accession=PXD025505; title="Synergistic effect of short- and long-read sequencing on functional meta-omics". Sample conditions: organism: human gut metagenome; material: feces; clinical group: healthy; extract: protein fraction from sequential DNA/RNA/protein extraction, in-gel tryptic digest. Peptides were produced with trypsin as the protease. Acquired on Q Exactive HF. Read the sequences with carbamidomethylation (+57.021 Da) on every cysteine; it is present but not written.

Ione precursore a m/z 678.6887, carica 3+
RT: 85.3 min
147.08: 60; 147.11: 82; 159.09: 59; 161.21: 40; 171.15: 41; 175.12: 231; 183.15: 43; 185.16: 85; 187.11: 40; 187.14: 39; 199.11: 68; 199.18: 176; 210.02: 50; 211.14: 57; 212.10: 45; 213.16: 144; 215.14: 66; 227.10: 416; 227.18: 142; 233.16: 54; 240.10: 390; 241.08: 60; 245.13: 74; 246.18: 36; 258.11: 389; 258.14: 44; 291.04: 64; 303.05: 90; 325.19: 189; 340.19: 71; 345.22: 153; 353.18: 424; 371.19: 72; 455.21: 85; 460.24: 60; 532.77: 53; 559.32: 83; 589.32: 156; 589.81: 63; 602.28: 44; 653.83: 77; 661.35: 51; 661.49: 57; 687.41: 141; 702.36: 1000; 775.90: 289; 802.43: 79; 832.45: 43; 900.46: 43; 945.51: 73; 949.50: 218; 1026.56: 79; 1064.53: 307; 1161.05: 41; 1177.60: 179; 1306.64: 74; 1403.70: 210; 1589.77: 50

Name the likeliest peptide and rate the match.
EQIIFPEIDFDKVDAVR
How sure: 0.99

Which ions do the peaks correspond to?
175.12: y1; 199.11: internal PE-CO; 199.18: internal II-CO; 227.10: internal PE; 227.18: internal II; 240.10: b2-H2O; 241.08: b2-NH3; 245.13: internal FP; 258.11: b2; 340.19: internal PEI; 345.22: y3; 353.18: b3-H2O; 371.19: b3; 455.21: internal PEID; 460.24: y4; 532.77: y9(2+); 559.32: y5; 589.32: y10(2+); 653.83: y11(2+); 687.41: y6; 702.36: y12(2+); 775.90: y13(2+); 802.43: y7; 832.45: y14(2+); 949.50: y8; 1064.53: y9; 1177.60: y10; 1306.64: y11; 1403.70: y12

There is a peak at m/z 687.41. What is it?
m/z 687.41 is y6: the last 6 residues (KVDAVR), charge 1+.

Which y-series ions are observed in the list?
y1, y3, y4, y5, y6, y7, y8, y9, y10, y11, y12, y13 and y14.